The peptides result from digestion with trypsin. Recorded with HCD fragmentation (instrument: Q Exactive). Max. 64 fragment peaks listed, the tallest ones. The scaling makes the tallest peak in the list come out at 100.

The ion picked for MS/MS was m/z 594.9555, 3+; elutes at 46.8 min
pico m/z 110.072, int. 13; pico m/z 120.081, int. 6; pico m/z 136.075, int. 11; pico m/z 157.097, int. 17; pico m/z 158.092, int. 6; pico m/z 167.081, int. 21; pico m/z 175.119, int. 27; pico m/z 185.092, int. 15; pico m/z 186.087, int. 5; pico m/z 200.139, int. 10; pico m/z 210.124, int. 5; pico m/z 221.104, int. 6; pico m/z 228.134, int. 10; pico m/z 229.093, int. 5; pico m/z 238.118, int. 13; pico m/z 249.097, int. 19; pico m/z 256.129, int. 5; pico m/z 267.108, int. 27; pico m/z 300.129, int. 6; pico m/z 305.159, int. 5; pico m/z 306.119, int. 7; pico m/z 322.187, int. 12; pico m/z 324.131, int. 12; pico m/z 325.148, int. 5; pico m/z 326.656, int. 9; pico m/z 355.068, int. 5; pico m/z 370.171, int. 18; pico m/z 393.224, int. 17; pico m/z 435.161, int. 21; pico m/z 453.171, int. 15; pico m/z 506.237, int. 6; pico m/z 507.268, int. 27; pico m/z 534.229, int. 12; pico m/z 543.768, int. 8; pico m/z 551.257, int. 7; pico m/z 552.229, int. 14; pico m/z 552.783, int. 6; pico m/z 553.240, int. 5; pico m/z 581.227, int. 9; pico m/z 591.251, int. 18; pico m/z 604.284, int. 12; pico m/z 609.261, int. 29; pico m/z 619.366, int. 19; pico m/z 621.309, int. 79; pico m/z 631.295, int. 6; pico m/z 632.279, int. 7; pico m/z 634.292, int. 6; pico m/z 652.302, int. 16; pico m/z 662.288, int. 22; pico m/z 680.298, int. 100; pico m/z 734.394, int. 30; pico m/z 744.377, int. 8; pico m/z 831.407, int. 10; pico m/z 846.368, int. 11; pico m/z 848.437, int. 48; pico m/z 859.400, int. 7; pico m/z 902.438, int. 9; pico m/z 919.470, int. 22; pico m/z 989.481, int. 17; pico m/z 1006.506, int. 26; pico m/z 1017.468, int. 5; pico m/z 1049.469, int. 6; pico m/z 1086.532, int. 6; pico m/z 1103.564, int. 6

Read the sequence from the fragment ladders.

The neutral mass is 1781.845 Da for the 3+ precursor at m/z 594.9555.

y-ion series, C-terminus onward, starting at 19.018 (water plus a proton):
y1 175.119: +156.101 = R
y2 322.187: +147.068 = F
y3 393.224: +71.037 = A
y4 507.268: +114.044 = N
y5 621.309: +114.041 = N
y6 734.394: +113.085 = L/I
y7 848.437: +114.043 = N
y8 919.470: +71.033 = A
y9 1006.506: +87.036 = S
y10 1103.564: +97.058 = P
Last y ion to whole peptide (MH+): 679.29 = unidentified residues

Reading from the N-terminal end, the b series starts at a proton (1.007):
b2 267.108: +266.101 = a mass that would fit E + H
b3 324.131: +57.023 = G
b4 453.171: +129.040 = E
b ion 609.261: +156.090 = a mass that would fit R, or G + V
b ion 680.298: +71.037 = A
b ion 1049.469: +369.171 = unidentified residues

Combined: {266.101}GE{156.090}APSANLNNAFR. These steps give only the mass of each gap. I and L are not distinguished.

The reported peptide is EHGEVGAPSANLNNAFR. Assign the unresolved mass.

EH weighs 266.102, for the gap of 266.101.
VG weighs 156.090, for the gap of 156.090.
The peptide's calculated mass is 1781.845 Da.

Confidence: confident
Assigned peaks:
680.30 b7
621.31 y5
848.44 y7
734.39 y6
609.26 b6
175.12 y1
267.11 b2
507.27 y4
1006.51 y9
919.47 y8
662.29 b7-18
167.08 int PS-18
435.16 b4-18
249.10 b2-18
591.25 b6-18
370.17 int PSAN
393.22 y3
157.10 int VG
989.48 y9-17
652.30 a7
185.09 int PS
453.17 b4
238.12 int APS-18
110.07 imm(H)
604.28 y5-17
322.19 y2
534.23 b5-18
324.13 b3
846.37 b9-18
200.14 int NL-28
831.41 y7-17
228.13 int NL
902.44 y8-17
543.77 y10-17^2
306.12 b3-18
1086.53 y10-17
158.09 y1-17
300.13 int NNA
1049.47 b11
1103.56 y10
120.08 imm(F)
305.16 y2-17
229.09 int NN
186.09 int AN
256.13 int APS